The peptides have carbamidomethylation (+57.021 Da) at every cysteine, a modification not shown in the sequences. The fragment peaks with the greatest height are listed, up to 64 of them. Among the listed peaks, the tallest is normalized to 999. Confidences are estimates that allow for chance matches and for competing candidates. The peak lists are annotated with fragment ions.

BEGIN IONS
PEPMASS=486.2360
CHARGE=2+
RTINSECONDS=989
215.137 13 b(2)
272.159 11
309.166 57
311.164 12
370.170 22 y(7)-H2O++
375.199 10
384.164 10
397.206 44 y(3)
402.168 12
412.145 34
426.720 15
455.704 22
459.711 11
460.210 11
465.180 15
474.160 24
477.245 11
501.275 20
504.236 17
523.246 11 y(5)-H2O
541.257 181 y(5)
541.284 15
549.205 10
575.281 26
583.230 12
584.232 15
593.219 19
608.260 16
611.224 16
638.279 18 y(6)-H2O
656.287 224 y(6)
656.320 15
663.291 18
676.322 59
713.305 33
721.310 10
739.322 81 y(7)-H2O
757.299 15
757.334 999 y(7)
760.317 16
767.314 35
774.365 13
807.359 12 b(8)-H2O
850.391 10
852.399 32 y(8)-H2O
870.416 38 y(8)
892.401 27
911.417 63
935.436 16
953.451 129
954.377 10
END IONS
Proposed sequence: TLTDGSSYK [very high, 99%]
PTMs: none; Elemental formula: C41H66N10O17; Error: -3.4 ppm; Matched intensity: 65%; Taxon: Caulobacter vibrioides; Neutral mass: 970.457 Da; Specificity: one end was not made by the enzyme; Residues the ladder does not order: G5-S6, S7-K9

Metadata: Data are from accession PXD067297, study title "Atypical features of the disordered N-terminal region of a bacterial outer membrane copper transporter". Sample from Caulobacter vibrioides NA1000. Conditions of this sample: strain: NA1000; medium: PYE. Digest: trypsin. Data were collected on timsTOF Pro.